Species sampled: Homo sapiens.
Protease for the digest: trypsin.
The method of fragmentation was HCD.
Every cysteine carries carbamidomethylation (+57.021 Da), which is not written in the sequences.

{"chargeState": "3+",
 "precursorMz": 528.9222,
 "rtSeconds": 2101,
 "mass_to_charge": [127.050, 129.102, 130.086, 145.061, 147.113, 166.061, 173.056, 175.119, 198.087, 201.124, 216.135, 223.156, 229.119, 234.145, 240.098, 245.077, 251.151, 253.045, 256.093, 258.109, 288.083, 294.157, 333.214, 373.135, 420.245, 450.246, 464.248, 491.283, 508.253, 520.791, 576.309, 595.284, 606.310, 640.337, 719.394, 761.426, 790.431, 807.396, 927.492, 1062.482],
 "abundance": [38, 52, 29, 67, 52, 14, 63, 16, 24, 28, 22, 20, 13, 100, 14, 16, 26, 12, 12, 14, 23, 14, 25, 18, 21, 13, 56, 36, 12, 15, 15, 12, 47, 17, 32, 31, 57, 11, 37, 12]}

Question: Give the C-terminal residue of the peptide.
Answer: That is lysine (K).

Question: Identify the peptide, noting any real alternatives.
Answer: DGDEQLHAIDASVSK
Probability: 99%

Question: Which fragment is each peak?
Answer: 129.102 (y1-H2O); 130.086 (y1-NH3); 145.061 (a2); 147.113 (y1); 173.056 (b2); 201.124 (internal ID-CO); 216.135 (y2-H2O); 223.156 (internal LH-CO); 229.119 (internal ID); 234.145 (y2); 240.098 (internal EQ-H2O); 245.077 (internal DE); 251.151 (internal LH); 258.109 (internal EQ); 288.083 (b3); 333.214 (y3); 373.135 (internal DEQ); 420.245 (y4); 450.246 (internal QLHA); 464.248 (y9++); 491.283 (y5); 508.253 (internal EQLH); 520.791 (y10++); 576.309 (y11-NH3++); 606.310 (y6); 640.337 (y12-H2O++); 719.394 (y7); 790.431 (y8); 927.492 (y9)